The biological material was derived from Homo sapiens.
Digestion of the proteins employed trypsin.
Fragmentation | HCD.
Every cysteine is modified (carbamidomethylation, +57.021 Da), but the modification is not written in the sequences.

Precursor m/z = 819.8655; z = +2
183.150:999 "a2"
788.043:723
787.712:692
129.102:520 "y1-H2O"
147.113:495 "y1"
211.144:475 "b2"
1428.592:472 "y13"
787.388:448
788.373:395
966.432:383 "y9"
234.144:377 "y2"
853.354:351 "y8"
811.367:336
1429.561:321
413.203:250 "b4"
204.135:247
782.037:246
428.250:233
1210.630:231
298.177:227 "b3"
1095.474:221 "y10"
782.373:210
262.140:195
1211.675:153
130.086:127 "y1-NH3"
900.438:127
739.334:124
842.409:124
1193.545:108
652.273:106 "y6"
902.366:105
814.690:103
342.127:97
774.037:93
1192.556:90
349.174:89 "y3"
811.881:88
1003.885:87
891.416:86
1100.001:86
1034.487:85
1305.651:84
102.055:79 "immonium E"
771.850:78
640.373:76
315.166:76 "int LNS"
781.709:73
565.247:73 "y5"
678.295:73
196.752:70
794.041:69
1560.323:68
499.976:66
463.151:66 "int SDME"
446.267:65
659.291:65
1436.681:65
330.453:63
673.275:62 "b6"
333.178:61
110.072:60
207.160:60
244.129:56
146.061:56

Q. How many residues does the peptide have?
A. 15 residues long.

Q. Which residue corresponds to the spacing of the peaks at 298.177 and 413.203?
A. The step is 115.026; aspartate (D) has residue mass 115.027 and matches it.

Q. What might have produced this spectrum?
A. PLSDMELNSSSEDSK
Certainty: 99%

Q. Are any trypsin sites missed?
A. The peptide contains none.

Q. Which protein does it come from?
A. Zinc finger protein 609 (ZNF609, O15014), residues 444 to 458.

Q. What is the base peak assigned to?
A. Peak at m/z 183.150, assigned a2: the first 2 residues (PL), charge 1+, minus CO.